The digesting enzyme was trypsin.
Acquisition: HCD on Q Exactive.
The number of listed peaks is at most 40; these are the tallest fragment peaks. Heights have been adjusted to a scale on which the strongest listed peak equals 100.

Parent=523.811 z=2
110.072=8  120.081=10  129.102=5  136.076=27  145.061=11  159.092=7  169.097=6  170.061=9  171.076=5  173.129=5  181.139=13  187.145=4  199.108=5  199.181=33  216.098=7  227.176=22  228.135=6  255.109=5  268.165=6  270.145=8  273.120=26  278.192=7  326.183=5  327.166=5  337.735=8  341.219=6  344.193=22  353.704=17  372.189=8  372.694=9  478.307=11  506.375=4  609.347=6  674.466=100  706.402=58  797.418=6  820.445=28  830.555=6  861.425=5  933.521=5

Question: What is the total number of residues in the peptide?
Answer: It has 9 residues.

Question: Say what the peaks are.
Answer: 706.40 = y6, 199.18 = a2, 820.45 = y7, 227.18 = b2, 353.70 = y6++, 181.14 = y1, 478.31 = y4, 278.19 = y2, 609.35 = y5, 341.22 = b3, 933.52 = y8

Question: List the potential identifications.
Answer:
* ILNPMTVPR(+6), probability 0.99

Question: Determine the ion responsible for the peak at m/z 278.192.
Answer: What appears at m/z 278.192 is y2, namely the last 2 residues (PR), charge 1+.

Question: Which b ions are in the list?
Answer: b2 and b3.